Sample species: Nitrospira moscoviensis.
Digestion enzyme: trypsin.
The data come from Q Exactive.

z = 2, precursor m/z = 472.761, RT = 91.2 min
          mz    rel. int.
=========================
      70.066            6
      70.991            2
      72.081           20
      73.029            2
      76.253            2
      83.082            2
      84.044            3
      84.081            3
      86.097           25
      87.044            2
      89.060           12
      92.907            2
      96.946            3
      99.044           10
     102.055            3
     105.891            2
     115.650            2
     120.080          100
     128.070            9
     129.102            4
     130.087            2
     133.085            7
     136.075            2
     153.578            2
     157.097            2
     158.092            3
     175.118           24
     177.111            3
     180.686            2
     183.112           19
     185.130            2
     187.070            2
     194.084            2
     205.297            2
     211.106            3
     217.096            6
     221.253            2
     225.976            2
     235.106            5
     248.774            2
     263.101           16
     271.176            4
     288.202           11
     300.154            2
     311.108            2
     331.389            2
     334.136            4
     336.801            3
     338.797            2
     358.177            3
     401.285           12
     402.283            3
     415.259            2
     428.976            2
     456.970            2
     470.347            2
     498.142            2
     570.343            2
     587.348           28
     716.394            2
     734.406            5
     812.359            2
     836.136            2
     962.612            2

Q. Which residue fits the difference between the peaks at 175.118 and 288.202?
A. Gap 113.084: leucine or isoleucine (L/I), residue mass 113.084.

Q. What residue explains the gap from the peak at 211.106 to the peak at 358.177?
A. The distance between the peaks is 147.071, which fits the residue mass of phenylalanine (F), 147.068.

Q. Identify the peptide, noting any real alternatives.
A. (-17.03)-QVFDALLR
Probability correct: 99%

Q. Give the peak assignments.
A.
- y1, 175.118
- y2, 288.202
- y3, 401.285
- y5, 587.348
- b2, 211.106
- b3, 358.177
- y1-17, 158.092
- y2-17, 271.176
- b2-17, 194.084
- a1, 84.044
- a2, 183.112
- internal-DA, 187.070
- internal-FD-28, 235.106
- internal-FD, 263.101
- internal-DAL, 300.154
- internal-FDA, 334.136
- Imm-V, 72.081
- Imm-L/I, 86.097
- Imm-F, 120.080

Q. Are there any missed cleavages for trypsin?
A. It has none.